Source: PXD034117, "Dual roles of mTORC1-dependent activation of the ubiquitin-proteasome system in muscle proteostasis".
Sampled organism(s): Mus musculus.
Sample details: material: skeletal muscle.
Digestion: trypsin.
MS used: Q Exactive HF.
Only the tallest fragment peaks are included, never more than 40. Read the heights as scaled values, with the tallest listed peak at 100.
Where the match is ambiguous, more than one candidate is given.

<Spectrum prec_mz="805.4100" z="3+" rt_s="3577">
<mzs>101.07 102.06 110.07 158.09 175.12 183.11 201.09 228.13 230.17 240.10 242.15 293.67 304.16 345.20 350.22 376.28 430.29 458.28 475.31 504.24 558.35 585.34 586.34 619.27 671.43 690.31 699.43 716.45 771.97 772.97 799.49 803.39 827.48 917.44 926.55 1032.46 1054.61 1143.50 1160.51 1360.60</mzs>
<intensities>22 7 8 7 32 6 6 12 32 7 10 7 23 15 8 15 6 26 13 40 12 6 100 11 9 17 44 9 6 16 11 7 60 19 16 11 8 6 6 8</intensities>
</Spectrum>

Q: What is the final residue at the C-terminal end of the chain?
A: It is arginine (R).

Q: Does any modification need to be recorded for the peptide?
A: Yes, the following: a TMT 6/10/11-plex tag on the N-terminus.

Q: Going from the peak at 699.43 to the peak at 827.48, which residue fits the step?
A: Between the peaks lies a gap of 128.05, matching glutamine (Q), for which the residue mass is 128.06.

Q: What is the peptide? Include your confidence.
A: [TMT6plex]-DLQLQVQAEQDNLADAEER (high)

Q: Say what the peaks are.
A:
y1	175.12
y2	304.16
y4	504.24
y5	619.27
y6	690.31
y7	803.39
y8	917.44
y9	1032.46
y10	1160.51
y12	1360.60
b1	345.20
b2	458.28
b3	586.34
b4	699.43
b5	827.48
b6	926.55
b7	1054.61
y1-NH3	158.09
y10-NH3	1143.50
a2	430.29
a3	558.35
a4	671.43
a5	799.49
internal AE	201.09
internal QV	228.13
internal LQ	242.15
Imm-Q	101.07
Imm-E	102.06
intact tag	230.17

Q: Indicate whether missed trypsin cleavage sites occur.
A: Zero missed sites.

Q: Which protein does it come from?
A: Myosin-7 (Myh7, Q91Z83), residues 886 to 904.

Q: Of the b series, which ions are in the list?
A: b1, b2, b3, b4, b5, b6 and b7.

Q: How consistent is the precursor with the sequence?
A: Expected m/z 805.4047; deviation +6.5 ppm.